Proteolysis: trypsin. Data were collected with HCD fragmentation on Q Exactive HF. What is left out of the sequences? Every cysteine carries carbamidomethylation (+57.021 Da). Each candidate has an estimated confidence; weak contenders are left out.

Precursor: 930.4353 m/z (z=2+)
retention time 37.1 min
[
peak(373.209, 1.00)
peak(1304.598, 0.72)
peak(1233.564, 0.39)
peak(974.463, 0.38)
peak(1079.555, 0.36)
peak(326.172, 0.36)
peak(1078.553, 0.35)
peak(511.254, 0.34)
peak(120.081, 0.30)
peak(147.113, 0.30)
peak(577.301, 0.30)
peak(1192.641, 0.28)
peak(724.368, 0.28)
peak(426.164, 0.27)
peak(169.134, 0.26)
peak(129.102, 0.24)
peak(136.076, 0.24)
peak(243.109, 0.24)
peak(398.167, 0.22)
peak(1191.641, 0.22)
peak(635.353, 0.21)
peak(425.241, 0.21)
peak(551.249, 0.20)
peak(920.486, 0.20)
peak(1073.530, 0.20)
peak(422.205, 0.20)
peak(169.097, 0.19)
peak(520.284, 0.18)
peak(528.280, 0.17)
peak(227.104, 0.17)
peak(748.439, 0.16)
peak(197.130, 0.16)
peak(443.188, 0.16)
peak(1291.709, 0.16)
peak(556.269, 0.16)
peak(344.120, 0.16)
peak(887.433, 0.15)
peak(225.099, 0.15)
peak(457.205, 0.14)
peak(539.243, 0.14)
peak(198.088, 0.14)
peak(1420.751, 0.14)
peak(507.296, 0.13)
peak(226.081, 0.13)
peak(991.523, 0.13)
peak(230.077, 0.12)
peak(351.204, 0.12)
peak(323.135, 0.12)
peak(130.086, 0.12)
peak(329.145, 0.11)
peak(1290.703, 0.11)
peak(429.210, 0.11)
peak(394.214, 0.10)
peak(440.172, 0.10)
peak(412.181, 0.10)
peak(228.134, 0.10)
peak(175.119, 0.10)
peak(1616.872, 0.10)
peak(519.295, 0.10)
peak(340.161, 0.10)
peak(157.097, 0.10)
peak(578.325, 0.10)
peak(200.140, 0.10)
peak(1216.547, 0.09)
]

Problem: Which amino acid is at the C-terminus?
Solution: Residue: lysine (K).

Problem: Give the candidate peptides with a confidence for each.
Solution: VGGDNIACVSYFGFPEK 0.99

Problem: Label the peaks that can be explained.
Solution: 373.209 -> y(3) | 1304.598 -> y(11) | 1233.564 -> y(10) | 974.463 -> y(8) | 120.081 -> F immonium | 147.113 -> y(1) | 577.301 -> y(5) | 724.368 -> y(6) | 426.164 -> b(5)-NH3 | 129.102 -> a(2) | 136.076 -> Y immonium | 1073.530 -> y(9) | 528.280 -> a(6) | 227.104 -> internal PE | 443.188 -> b(5) | 556.269 -> b(6) | 344.120 -> internal GGDN | 887.433 -> y(7) | 539.243 -> b(6)-NH3 | 230.077 -> internal DN | 130.086 -> y(1)-NH3 | 329.145 -> b(4) | 228.134 -> internal NI | 157.097 -> b(2) | 200.140 -> internal NI-CO | 1216.547 -> y(10)-NH3
Probably co-isolated: QNPVEVISAGDIGAGVGFK/2 at m/z 929.49, with 243.109 -> b(2) | 340.161 -> b(3) | 351.204 -> y(3) | 507.296 -> y(5) | 635.353 -> y(7) | 748.439 -> y(8) | 920.486 -> y(10) | 991.523 -> y(11) | 1078.553 -> y(12) | 1191.641 -> y(13) | 1290.703 -> y(14)